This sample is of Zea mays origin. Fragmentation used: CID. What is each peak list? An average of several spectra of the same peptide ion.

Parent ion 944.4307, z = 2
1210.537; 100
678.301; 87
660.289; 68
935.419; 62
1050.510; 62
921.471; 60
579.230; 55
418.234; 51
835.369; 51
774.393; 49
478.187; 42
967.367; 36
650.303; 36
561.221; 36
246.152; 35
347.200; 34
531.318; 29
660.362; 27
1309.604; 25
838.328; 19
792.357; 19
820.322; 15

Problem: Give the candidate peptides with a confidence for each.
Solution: {"AFSGDTVC(cam)EFNEIATAR": "secure, 99%"}

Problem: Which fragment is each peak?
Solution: y2 at 246.152; y3 at 347.200; y4 at 418.234; b5 at 478.187; y5 at 531.318; b6-H2O at 561.221; b6 at 579.230; a7 at 650.303; b7-H2O at 660.289; y6 at 660.362; b7 at 678.301; y7 at 774.393; b8-H2O at 820.322; y15 2+ at 835.369; b8 at 838.328; y8 at 921.471; prec-H2O 2+ at 935.419; b9 at 967.367; y9 at 1050.510; y10 at 1210.537; y11 at 1309.604

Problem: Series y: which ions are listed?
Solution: y2, y3, y4, y5, y6, y7, y8, y9, y10, y11 and y15.

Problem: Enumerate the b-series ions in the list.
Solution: b5, b6, b7, b8 and b9.